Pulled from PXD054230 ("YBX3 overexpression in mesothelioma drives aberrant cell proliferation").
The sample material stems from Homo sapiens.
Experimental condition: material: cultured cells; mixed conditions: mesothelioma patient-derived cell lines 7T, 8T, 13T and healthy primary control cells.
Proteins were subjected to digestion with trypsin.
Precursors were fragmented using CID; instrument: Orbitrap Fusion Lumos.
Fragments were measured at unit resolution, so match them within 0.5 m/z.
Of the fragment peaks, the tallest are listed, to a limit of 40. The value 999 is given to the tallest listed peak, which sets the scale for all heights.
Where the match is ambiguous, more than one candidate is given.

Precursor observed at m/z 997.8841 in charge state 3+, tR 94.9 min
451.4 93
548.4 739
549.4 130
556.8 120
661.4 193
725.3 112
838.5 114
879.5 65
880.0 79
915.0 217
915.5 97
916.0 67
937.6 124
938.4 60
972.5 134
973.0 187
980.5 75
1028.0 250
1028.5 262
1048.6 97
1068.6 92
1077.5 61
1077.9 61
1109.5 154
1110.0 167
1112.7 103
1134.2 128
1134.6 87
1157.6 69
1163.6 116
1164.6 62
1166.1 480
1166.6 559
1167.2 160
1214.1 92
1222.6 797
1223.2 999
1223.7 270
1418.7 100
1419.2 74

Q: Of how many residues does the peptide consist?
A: A total of 18 residues.

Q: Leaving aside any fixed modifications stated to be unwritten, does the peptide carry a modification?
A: Yes - a TMTpro tag on the N-terminus, a TMTpro tag on K1, carbamidomethylation on C13 and a TMTpro tag on K18.

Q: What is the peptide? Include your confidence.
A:
* [TMTpro]-K[TMTpro]FLDGNEMTLADC[Carbamidomethyl]NLLPK[TMTpro]: 99%

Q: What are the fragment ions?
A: {"y1": 451.4, "y2": 548.4, "y3": 661.4, "y6": 1048.6, "y7": 1163.6, "y10²⁺": 725.3, "b4": 1112.7, "b4²⁺": 556.8, "b10²⁺": 879.5, "b11²⁺": 915.0, "b12²⁺": 973.0, "b14²⁺": 1110.0, "b15²⁺": 1166.1, "b16²⁺": 1222.6, "b3-NH3": 980.5, "b16-NH3²⁺ or b16-H2O²⁺": 1214.1, "y2 M+1": 549.4, "y7 M+1": 1164.6}

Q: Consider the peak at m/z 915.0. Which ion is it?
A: For m/z 915.0, the assignment is b11²⁺: the first 11 residues (KFLDGNEMTLA), charge 2+.

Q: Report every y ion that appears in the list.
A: y1, y2, y3, y6, y7 and y10.

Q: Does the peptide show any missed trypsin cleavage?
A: Cleavage was missed after K1, for a total of 1.

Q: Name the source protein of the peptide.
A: Chloride intracellular channel protein 4 (CLIC4, Q9Y696), residues 177 to 194.